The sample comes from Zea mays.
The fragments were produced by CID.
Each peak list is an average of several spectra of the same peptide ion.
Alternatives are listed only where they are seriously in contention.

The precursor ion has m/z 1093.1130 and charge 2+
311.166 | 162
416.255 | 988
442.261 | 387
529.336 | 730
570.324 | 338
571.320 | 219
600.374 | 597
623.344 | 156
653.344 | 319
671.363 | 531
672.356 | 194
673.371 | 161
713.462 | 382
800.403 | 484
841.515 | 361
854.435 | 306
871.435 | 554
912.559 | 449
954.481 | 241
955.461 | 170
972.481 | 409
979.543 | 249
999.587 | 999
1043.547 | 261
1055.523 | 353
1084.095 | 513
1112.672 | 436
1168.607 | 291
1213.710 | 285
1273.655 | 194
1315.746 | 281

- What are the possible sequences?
  - VQTLQTEATTLSAQLALLQR (firm, 99%)

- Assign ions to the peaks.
  311.166 -> b3-H2O | 416.255 -> y3 | 442.261 -> b4 | 529.336 -> y4 | 570.324 -> b5 | 571.320 -> b5 13C | 600.374 -> y5 | 653.344 -> b6-H2O | 671.363 -> b6 | 672.356 -> b6 13C | 713.462 -> y6 | 800.403 -> b7 | 841.515 -> y7 | 854.435 -> b8-NH3 | 871.435 -> b8 | 912.559 -> y8 | 954.481 -> b9-H2O | 955.461 -> b9-NH3 | 972.481 -> b9 | 979.543 -> y18^2+ | 999.587 -> y9 | 1043.547 -> y19^2+ | 1055.523 -> b10-H2O | 1084.095 -> parent-H2O^2+ | 1112.672 -> y10 | 1168.607 -> b11-H2O | 1213.710 -> y11 | 1273.655 -> b12

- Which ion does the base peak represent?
  Ion y9 is the peak at m/z 999.587: the last 9 residues (SAQLALLQR), charge 1+.

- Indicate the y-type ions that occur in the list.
  y3, y4, y5, y6, y7, y8, y9, y10, y11, y18 and y19.

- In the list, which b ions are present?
  b4, b5, b6, b7, b8, b9 and b12.

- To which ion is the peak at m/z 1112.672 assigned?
  The peak at m/z 1112.672 is the ion y10, which here means the last 10 residues (LSAQLALLQR), charge 1+.